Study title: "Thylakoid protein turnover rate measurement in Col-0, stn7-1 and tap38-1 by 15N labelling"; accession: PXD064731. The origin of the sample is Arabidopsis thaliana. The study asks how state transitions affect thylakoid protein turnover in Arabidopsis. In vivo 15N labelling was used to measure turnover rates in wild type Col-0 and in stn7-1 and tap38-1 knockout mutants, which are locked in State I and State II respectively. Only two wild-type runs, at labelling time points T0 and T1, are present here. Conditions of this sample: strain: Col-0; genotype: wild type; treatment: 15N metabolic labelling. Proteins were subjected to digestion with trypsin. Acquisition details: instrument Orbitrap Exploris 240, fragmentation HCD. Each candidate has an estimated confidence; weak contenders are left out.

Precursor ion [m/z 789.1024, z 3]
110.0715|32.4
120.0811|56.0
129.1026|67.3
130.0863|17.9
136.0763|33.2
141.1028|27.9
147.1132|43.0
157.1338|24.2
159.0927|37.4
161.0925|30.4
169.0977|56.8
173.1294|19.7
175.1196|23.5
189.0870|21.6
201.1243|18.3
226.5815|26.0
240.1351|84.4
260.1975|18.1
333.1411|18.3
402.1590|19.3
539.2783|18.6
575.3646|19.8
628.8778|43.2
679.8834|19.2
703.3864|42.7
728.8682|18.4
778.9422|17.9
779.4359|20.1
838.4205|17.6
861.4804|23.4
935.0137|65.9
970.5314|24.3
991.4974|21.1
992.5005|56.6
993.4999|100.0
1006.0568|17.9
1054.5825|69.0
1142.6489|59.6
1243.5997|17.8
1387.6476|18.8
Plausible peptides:
* ASVPAAPAMEGLKPAISLSENALK (strong, 90%)
Molecular formula: C104H177N27O33S
Monoisotopic mass: 2364.2723 Da
Intensity explained: 39%
Backbone bonds with an ion: 8 of 23
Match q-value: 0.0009
Residues the ladder does not order: A1-V3, P7-K13, P14-I16, S17-A22
Matched peaks: 129.1026 = y1-H2O+, 130.0863 = y1-NH3+, 147.1132 = y1+, 240.1351 = b3-H2O+, 260.1975 = y2+, 703.3864 = y21+++, 861.4804 = y8+, 935.0137 = y18++, 970.5314 = y19++, 1006.0568 = y20++, 1054.5825 = y21++, 1142.6489 = y11+